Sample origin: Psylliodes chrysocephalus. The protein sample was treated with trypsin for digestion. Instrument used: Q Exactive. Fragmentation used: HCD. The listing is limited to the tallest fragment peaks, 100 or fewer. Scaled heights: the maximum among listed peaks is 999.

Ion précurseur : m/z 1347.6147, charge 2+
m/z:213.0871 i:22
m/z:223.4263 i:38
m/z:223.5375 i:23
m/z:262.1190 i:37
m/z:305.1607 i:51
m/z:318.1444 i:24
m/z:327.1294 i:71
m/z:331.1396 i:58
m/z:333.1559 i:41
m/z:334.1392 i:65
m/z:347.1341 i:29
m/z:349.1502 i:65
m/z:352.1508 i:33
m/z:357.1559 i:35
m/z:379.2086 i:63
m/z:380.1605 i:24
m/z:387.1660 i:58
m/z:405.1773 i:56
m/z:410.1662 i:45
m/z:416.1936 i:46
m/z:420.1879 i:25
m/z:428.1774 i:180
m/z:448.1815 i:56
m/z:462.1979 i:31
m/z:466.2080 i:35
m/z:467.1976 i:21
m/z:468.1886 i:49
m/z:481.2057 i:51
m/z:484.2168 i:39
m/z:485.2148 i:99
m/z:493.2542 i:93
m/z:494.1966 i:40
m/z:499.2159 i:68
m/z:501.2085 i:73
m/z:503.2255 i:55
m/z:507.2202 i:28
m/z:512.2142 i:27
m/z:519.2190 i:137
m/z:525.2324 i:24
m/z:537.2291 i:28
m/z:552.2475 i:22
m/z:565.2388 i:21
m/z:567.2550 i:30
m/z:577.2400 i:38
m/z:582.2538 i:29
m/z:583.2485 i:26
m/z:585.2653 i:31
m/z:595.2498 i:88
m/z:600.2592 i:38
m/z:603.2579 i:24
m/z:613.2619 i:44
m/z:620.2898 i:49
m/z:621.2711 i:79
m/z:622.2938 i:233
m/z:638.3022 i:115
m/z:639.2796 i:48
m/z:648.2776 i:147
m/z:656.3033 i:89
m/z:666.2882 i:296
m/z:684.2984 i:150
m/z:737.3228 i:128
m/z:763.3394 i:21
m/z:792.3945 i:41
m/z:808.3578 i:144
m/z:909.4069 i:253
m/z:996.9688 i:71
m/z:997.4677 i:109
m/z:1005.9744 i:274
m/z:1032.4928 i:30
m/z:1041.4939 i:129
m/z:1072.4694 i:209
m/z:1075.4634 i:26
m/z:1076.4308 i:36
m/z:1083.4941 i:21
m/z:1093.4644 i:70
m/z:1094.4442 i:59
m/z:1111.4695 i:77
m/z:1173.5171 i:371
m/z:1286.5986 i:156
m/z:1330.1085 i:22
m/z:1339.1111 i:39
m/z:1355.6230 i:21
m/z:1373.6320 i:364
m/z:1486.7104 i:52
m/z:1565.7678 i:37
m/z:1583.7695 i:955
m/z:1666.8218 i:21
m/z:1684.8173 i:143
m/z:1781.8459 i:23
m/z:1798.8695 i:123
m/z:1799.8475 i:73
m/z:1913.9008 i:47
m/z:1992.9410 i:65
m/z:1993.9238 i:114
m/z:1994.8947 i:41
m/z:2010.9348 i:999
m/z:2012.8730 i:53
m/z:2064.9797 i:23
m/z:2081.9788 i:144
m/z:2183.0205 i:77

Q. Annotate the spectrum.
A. 379.2086 y3, 493.2542 y4, 622.2938 y5, 737.3228 y6, 808.3578 y7, 909.4069 y8, 1072.4694 y9, 1173.5171 y10, 1286.5986 y11, 1373.6320 y12, 1486.7104 y13, 1583.7695 y14, 792.3945 y14(2+), 1684.8173 y15, 1798.8695 y16, 1913.9008 y17, 2010.9348 y18, 1005.9744 y18(2+), 2081.9788 y19, 1041.4939 y19(2+), 2183.0205 y20, 262.1190 b3, 349.1502 b4, 512.2142 b5, 613.2619 b6, 684.2984 b7, 1111.4695 b11, 305.1607 y2-NH3, 1355.6230 y12-H2O, 1565.7678 y14-H2O, 1666.8218 y15-H2O, 1781.8459 y16-NH3, 1992.9410 y18-H2O, 1993.9238 y18-NH3, 996.9688 y18-H2O(2+), 997.4677 y18-NH3(2+), 1032.4928 y19-H2O(2+), 1083.4941 y20-NH3(2+), 331.1396 b4-H2O, 595.2498 b6-H2O, 666.2882 b7-H2O, 763.3394 b8-H2O, 1093.4644 b11-H2O, 1094.4442 b11-NH3, 484.2168 a5, 585.2653 a6, 656.3033 a7, 1339.1111 p-NH3(2+), 213.0871 int PD, 327.1294 int PDN, 334.1392 int SYT-H2O, 352.1508 int SYT, 428.1774 int PDNT, 448.1815 int ENGF, 499.2159 int FSYT, 525.2324 int PDNTP

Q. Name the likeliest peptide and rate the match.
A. GGFSYTAPDNTPISLTYTADENGFR 99%

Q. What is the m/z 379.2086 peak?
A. m/z: 379.2086 | Ion: y3 | Description: the last 3 residues (GFR), charge 1+

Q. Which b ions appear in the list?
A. b3, b4, b5, b6, b7 and b11.